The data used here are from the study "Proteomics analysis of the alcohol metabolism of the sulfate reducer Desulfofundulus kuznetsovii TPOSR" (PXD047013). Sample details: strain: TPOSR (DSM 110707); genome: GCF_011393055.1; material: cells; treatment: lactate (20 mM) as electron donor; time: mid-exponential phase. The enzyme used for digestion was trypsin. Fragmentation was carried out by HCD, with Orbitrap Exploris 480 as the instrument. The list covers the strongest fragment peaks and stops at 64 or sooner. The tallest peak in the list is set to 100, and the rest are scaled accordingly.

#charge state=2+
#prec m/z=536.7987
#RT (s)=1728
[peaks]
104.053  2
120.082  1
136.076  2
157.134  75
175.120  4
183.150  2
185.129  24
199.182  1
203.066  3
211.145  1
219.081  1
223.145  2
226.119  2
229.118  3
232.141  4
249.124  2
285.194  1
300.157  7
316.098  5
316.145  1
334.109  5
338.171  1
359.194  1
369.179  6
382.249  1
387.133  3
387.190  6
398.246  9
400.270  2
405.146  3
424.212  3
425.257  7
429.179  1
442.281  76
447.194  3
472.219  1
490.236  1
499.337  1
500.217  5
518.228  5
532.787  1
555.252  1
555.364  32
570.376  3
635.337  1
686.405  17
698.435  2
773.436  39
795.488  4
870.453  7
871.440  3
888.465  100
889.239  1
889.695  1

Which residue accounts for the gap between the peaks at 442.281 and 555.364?
The spacing comes out at 113.083. That corresponds to leucine or isoleucine (L/I), residue mass 113.084.

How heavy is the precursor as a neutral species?
From (m/z − 1.00728) × 2 we get 1071.583 Da.

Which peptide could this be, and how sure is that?
AIDSMIPIGR (99%)

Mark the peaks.
immonium M	104.053
a2	157.134
y1	175.120
internal IP-28	183.150
b2	185.129
internal DS	203.066
internal IP	211.145
internal SM	219.081
internal ID	229.118
y2	232.141
b3	300.157
internal DSM-18	316.098
internal DSM	334.109
a4	359.194
b4-18	369.179
b4	387.190
y4-17	425.257
y4	442.281
internal IDSM	447.194
a5	490.236
b5-18	500.217
b5	518.228
y5	555.364
y6	686.405
y7	773.436
y8-18	870.453
y8-17	871.440
y8	888.465

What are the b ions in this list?
b2, b3, b4 and b5.

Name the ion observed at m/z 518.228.
The annotation at m/z 518.228 is b5, which stands for the first 5 residues (AIDSM), charge 1+.